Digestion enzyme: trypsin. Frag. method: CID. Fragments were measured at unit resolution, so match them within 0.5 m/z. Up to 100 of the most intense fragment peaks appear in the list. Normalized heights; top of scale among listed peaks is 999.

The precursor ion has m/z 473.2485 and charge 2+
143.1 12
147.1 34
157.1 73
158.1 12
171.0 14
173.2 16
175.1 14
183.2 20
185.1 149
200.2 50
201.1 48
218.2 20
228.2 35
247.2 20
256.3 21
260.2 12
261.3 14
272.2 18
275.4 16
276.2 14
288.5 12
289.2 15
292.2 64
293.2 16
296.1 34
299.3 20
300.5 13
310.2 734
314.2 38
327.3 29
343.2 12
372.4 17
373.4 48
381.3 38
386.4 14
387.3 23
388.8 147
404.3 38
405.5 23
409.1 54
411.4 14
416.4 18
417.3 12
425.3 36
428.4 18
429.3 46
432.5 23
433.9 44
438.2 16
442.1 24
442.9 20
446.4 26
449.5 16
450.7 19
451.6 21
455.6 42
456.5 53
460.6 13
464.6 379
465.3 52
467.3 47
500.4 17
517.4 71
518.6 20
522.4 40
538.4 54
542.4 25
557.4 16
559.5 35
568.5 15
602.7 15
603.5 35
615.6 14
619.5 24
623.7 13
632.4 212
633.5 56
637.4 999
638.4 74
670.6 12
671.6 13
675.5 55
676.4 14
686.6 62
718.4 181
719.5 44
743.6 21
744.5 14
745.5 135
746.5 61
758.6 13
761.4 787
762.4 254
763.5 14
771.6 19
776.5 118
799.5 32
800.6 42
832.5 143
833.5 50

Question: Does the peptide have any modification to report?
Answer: No reportable modification.

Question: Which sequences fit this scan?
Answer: {"LAEDIQEK": "very strong, 99%"}

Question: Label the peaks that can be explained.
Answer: y1 147.1, a2 157.1, b2 185.1, b3 314.2, y3-NH3 387.3, y3 404.3, b4 429.3, p-H2O²⁺ 464.6, y4 517.4, b5 542.4, y5 632.4, y5+i 633.5, y6 761.4, y6+i 762.4, b7 799.5, y7 832.5, y7+i 833.5

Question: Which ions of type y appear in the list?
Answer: y1, y3, y4, y5, y6 and y7.

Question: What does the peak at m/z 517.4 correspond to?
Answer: m/z 517.4 is due to y4, that is, the last 4 residues (IQEK), charge 1+.